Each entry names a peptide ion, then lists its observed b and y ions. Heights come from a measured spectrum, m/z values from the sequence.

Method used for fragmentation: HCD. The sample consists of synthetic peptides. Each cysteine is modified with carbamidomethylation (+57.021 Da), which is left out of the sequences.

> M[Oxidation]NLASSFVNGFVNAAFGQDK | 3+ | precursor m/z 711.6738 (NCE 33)
147.113(11) y1
262.086(41) b2
262.140(19) y2
375.170(55) b3
390.198(7) y3
446.207(23) b4
447.220(55) y4
475.241(2) y9²⁺
533.239(9) b5
594.288(61) y5
620.271(6) b6
665.325(58) y6
736.362(41) y7
767.339(17) b7
850.405(100) y8
866.408(10) b8
949.474(65) y9
980.451(2) b9
1037.472(23) b10
1096.542(14) y10
1153.564(19) y11
1184.541(3) b11
1267.607(18) y12

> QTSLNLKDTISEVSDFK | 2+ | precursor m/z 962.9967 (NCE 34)
147.113(46) y1
230.114(5) b2
409.208(30) y3
496.240(100) y4
657.357(14) b6
724.351(40) y6
811.383(91) y7
924.467(90) y8
1268.637(91) y11

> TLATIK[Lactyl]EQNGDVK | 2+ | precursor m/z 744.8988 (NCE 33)
147.113(16) y1
215.139(87) b2
246.181(21) y2
286.176(27) b3
387.224(17) b4
418.230(12) y4
495.249(4) y8²⁺
500.308(3) b5
532.273(19) y5
551.791(10) y9²⁺
660.331(19) y6
789.374(60) y7
989.490(100) y8
1102.574(34) y9
1203.622(51) y10
1274.659(49) y11

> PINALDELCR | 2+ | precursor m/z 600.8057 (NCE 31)
175.119(37) y1
211.144(32) b2
325.187(31) b3
335.150(4) y2
396.224(22) b4
448.234(6) y3
509.308(4) b5
577.276(22) y4
624.335(1) b6
692.303(38) y5
805.387(32) y6
876.424(28) y7
990.467(100) y8
1103.551(23) y9

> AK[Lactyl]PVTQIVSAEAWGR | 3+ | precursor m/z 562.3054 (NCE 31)
175.119(21) y1
209.614(1) y3²⁺
232.140(7) y2
245.132(3) y4²⁺
272.160(35) b2
345.172(1) y6²⁺
349.198(5) b6²⁺
369.213(3) b3
388.688(1) y7²⁺
405.740(7) b7²⁺
418.220(15) y3
468.282(12) b4
489.257(17) y4
498.790(1) b9²⁺
534.308(1) b10²⁺
569.329(3) b5
598.830(1) b11²⁺
618.299(27) y5
689.337(28) y6
697.388(27) b6
707.378(5) y13²⁺
727.388(1) b13²⁺
776.369(100) y7
810.472(19) b7
875.437(36) y8
909.540(5) b8
988.521(4) y9
1217.627(2) y11

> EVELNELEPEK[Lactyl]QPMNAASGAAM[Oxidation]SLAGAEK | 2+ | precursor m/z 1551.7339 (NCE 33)
229.118(36) b2
358.161(80) b3
404.214(97) y4
475.251(46) y5
714.330(55) b6
827.415(49) b7
893.440(74) y9
1108.530(55) y12
1179.567(57) y13
1592.741(100) y17

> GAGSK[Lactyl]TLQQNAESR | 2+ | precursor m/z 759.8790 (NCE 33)
129.066(6) b2
175.119(24) y1
186.087(5) b3
262.151(25) y2
273.119(5) b4
391.194(11) y3
462.231(12) y4
472.246(1) b9²⁺
473.235(4) b5
473.241(4) y8²⁺
529.267(1) b10²⁺
574.283(2) b6
576.274(25) y5
623.823(2) y10²⁺
687.367(2) b7
704.332(37) y6
832.391(65) y7
943.484(1) b9
945.475(63) y8
1046.522(100) y9
1057.527(1) b10
1246.639(20) y10
1333.671(3) y11
1344.639(1) b13
1390.692(4) y12

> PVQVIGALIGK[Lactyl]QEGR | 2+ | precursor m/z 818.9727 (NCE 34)
175.119(29) y1
197.128(47) b2
232.140(7) y2
325.187(87) b3
424.255(38) b4
489.242(5) y4
537.340(6) b5
594.361(3) b6
665.398(5) b7
689.358(5) y5
746.379(28) y6
778.482(4) b8
859.463(27) y7
972.547(22) y8
1043.584(17) y9
1100.606(100) y10
1213.690(78) y11
1312.758(28) y12
1440.817(15) y13

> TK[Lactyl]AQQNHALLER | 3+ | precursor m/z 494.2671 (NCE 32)
175.119(53) y1
302.171(35) b2
304.162(7) y2
369.716(4) y6²⁺
373.208(15) b3
417.246(17) y3
426.738(16) y7²⁺
490.767(5) y8²⁺
530.330(27) y4
554.797(7) y9²⁺
590.315(100) y10²⁺
601.367(38) y5
690.373(42) y11²⁺
738.426(11) y6
852.469(17) y7
980.527(9) y8
1108.586(1) y9

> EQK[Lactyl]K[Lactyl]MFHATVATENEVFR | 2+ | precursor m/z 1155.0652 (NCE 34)
175.119(25) y1
421.256(13) y3
458.225(23) b3
664.341(15) y5
894.432(13) y7
965.469(23) y8
1064.537(15) y9
1073.508(14) b7
1165.585(57) y10
1236.622(72) y11
1373.681(100) y12
1520.749(61) y13
1651.790(21) y14

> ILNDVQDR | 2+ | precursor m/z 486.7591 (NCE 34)
175.119(45) y1
227.175(12) b2
290.146(3) y2
418.204(11) y3
517.273(33) y4
632.300(19) y5
683.372(1) b6
746.343(100) y6
859.427(34) y7

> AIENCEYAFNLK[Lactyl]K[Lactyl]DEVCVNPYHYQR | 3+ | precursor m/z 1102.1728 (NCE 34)
175.119(59) y1
185.128(51) b2
303.178(24) y2
314.171(30) b3
466.241(45) y3
603.300(25) y4
863.416(100) y6
977.459(60) y7
1076.527(16) y8

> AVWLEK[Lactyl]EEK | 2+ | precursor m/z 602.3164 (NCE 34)
147.113(100) y1
171.113(21) b2
276.155(11) y2
357.192(12) b3
405.198(10) y3
605.314(35) y4
734.357(72) y5
847.441(84) y6
1033.520(68) y7

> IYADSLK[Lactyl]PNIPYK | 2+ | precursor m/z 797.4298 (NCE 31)
147.113(31) y1
277.155(52) b2
310.176(10) y2
348.192(10) b3
407.229(75) y3
463.219(8) b4
520.313(9) y4
522.808(1) y8²⁺
550.251(11) b5
566.324(2) y9²⁺
623.838(2) y10²⁺
634.356(2) y5
659.356(3) y11²⁺
731.409(100) y6
863.451(2) b7
931.525(18) y7
1044.609(1) y8
1131.641(9) y9
1187.631(3) b10
1246.668(12) y10
1317.705(18) y11
1480.768(5) y12